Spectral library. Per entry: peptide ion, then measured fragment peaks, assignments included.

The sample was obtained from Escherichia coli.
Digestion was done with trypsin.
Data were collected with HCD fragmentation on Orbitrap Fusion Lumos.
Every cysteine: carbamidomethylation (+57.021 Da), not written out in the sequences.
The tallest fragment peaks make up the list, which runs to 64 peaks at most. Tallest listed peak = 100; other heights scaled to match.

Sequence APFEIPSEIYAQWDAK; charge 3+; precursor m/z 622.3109
159.092 = 9 [imm(W)]; 178.286 = 58; 178.291 = 7; 199.054 = 6; 218.151 = 15 [y2];
235.108 = 7 [int. YA]; 241.155 = 9; 242.159 = 10; 269.151 = 22; 283.141 = 7;
295.112 = 8; 333.178 = 7 [y3]; 354.168 = 9; 362.172 = 9; 363.176 = 13;
390.186 = 6; 416.220 = 17; 417.223 = 32; 441.213 = 36 [y7++]; 445.209 = 8 [b4];
487.257 = 10 [int. PFEI]; 490.258 = 12; 492.219 = 7; 492.757 = 9; 493.176 = 7;
497.755 = 8 [y8++]; 498.258 = 8 [y8++ M+1]; 506.217 = 13; 519.259 = 19 [y4]; 530.300 = 7 [a5];
537.243 = 34; 545.274 = 7; 548.264 = 11; 551.238 = 14; 558.222 = 8;
558.294 = 29 [b5]; 574.289 = 11; 586.784 = 8; 589.781 = 7; 590.281 = 10 [int. PSEIY];
594.292 = 9; 605.285 = 30; 609.807 = 9; 613.763 = 13; 613.790 = 9;
613.846 = 11; 616.637 = 7 [precursor-NH3+++]; 616.992 = 19; 629.307 = 7 [y5-H2O]; 630.290 = 11 [y5-NH3];
636.313 = 7; 639.328 = 7; 647.317 = 34 [y5]; 689.358 = 8; 718.355 = 71 [y6];
724.369 = 9 [b7-H2O]; 784.873 = 7; 809.962 = 11; 853.414 = 10 [b8-H2O]; 871.423 = 100 [b8];
875.958 = 6; 881.419 = 86 [y7]; 984.507 = 70 [b9]; 994.502 = 12 [y8]
Certainty: secure